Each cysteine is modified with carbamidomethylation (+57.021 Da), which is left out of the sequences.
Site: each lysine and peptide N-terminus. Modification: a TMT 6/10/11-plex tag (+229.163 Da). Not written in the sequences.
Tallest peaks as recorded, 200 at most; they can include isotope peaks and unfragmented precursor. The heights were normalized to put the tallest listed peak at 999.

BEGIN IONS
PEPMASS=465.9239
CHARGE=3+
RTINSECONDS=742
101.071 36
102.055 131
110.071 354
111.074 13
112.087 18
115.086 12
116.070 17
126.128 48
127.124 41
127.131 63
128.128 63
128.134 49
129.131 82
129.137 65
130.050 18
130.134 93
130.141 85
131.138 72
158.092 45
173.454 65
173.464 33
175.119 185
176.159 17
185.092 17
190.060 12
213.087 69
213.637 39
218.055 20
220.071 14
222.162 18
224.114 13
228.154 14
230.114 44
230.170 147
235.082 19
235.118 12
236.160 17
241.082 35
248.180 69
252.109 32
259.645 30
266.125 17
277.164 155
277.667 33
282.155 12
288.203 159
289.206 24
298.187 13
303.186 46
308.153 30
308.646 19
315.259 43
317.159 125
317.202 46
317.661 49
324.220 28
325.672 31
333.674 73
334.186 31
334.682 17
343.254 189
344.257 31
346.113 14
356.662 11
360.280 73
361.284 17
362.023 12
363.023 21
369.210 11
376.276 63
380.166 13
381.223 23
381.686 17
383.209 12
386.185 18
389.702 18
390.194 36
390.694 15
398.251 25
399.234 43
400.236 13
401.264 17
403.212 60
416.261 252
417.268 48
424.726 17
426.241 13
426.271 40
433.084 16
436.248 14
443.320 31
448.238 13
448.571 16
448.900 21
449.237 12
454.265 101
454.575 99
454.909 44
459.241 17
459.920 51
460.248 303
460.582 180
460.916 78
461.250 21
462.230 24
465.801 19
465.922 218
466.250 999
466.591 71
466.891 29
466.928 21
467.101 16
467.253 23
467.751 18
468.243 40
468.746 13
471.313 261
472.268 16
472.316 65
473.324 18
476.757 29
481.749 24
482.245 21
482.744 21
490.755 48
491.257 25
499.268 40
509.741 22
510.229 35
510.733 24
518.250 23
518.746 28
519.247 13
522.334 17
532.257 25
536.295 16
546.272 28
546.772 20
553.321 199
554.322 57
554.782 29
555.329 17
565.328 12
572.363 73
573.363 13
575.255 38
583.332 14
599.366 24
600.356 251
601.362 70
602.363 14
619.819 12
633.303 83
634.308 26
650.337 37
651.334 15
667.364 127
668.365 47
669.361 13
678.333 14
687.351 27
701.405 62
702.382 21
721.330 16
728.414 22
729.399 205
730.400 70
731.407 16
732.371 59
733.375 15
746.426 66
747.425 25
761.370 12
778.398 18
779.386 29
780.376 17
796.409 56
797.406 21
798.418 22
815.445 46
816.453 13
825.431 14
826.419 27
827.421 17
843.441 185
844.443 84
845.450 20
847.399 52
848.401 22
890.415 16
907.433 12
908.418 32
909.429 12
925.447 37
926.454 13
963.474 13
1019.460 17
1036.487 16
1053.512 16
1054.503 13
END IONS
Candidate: LQEENHQLR (near certain)
PTMs: only the fixed ones | Chemical formula: C56[13C]4H99N18[15N]O19 | Precursor mass error: +2.1 ppm | Intensity explained: 61% | Backbone bonds with an ion: 8 of 8 | Protein match: RUN and FYVE domain-containing protein 2 (RUFY2, Q8WXA3) | Measured neutral mass: 1394.750 Da | Order not shown by the fragments: none
Explained peaks: 175.119 is y1, 288.203 is y2, 416.261 is y3, 553.321 is y4, 277.164 is y4++, 667.364 is y5, 334.186 is y5++, 796.409 is y6, 925.447 is y7, 1053.512 is y8, 343.254 is b1, 471.313 is b2, 600.356 is b3, 729.399 is b4, 843.441 is b5, 490.755 is b6++, 554.782 is b7++, 158.092 is y1-NH3, 398.251 is y3-H2O, 399.234 is y3-NH3, 536.295 is y4-NH3, 650.337 is y5-NH3, 325.672 is y5-NH3++, 778.398 is y6-H2O, 779.386 is y6-NH3, 389.702 is y6-H2O++, 390.194 is y6-NH3++, 907.433 is y7-H2O, 908.418 is y7-NH3, 1036.487 is y8-NH3, 518.250 is y8-H2O++, 518.746 is y8-NH3++, 583.332 is b3-NH3, 825.431 is b5-H2O, 826.419 is b5-NH3, 963.474 is b6-NH3, 481.749 is b6-H2O++, 546.272 is b7-NH3++, 315.259 is a1, 443.320 is a2, 572.363 is a3, 701.405 is a4, 815.445 is a5, 459.920 is p-H2O+++, 460.248 is p-NH3+++, 465.922 is p+++, 224.114 is int NH-CO, 252.109 is int NH, 266.125 is int HQ, 380.166 is int NHQ, 101.071 is imm. Q, 102.055 is imm. E, 110.071 is imm. H, 112.087 is imm. R-NH3, 230.170 is whole tag, 126.128 is tag reporter, 127.124 is tag reporter, 127.131 is tag reporter, 128.128 is tag reporter, 128.134 is tag reporter, 129.131 is tag reporter, 129.137 is tag reporter, 130.134 is tag reporter, 130.141 is tag reporter, 131.138 is tag reporter, 111.074 is imm. H isotope, 277.667 is y4++ isotope, 289.206 is y2 isotope, 344.257 is b1 isotope, 390.694 is y6-NH3++ isotope, 400.236 is y3-NH3 isotope, 417.268 is y3 isotope, 460.582 is p-NH3+++ isotope, 460.916 is p-NH3+++ 2nd isotope, 461.250 is p-NH3+++ 3rd isotope, 472.316 is b2 isotope, 473.324 is b2 2nd isotope, 491.257 is b6++ isotope, 519.247 is y8-NH3++ isotope, 546.772 is b7-NH3++ isotope, 554.322 is y4 isotope, 555.329 is y4 2nd isotope, 573.363 is a3 isotope, 601.362 is b3 isotope, 602.363 is b3 2nd isotope, 668.365 is y5 isotope, 730.400 is b4 isotope, 731.407 is b4 2nd isotope, 797.406 is y6 isotope, 816.453 is a5 isotope, 827.421 is b5-NH3 isotope, 844.443 is b5 isotope, 845.450 is b5 2nd isotope, 909.429 is y7-NH3 isotope, 926.454 is y7 isotope
Likely also present: SHPDVTEPMR, charge 3, m/z 466.57; its peaks: 403.212 is y3, 454.265 is b2, 532.257 is y4, 633.303 is y5, 732.371 is y6, 847.399 is y7

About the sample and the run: Taxon: Homo sapiens. Sample conditions: material: sperm from semen; clinical group: normal. Proteins were digested with trypsin. These are HCD spectra acquired on Orbitrap Fusion.